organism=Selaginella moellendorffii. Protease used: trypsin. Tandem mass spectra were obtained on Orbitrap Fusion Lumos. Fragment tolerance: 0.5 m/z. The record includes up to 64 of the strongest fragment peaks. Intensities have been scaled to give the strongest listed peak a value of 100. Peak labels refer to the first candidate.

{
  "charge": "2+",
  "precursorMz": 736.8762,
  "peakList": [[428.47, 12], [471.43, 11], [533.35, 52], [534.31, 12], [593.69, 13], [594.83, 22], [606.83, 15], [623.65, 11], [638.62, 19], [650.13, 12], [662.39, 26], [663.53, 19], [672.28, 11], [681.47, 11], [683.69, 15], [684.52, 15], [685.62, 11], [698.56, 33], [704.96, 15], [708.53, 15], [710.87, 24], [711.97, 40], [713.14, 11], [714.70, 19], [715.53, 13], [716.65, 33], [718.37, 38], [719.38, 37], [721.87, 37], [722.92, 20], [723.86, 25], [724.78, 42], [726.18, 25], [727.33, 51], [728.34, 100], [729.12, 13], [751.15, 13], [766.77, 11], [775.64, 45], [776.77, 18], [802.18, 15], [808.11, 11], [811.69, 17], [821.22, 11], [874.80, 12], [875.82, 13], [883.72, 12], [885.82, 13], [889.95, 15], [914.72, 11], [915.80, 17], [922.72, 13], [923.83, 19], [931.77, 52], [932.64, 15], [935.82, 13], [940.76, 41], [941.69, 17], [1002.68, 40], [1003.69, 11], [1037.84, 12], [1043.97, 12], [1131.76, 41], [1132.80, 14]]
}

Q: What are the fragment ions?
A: {"471.43": "b4", "533.35": "y5", "534.31": "y5 iso1", "662.39": "y6", "681.47": "b7-17", "698.56": "b7", "728.34": "parent-18^2", "775.64": "y7", "776.77": "y7 iso1", "811.69": "b8", "874.80": "y8", "922.72": "b9-18", "931.77": "y9", "932.64": "y9 iso1", "940.76": "b9", "941.69": "b9 iso1", "1002.68": "y10", "1003.69": "y10 iso1", "1037.84": "b10", "1131.76": "y11", "1132.80": "y11 iso1"}

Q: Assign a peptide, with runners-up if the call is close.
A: NNLEAGVLEPAMSK, firm

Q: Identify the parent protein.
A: T-complex protein 1 subunit alpha (SELMODRAFT_167342, D8R2L9), residues 499 to 512 (not unique: other genes encoding it, 1).

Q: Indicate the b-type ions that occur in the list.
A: b4, b7, b8, b9 and b10.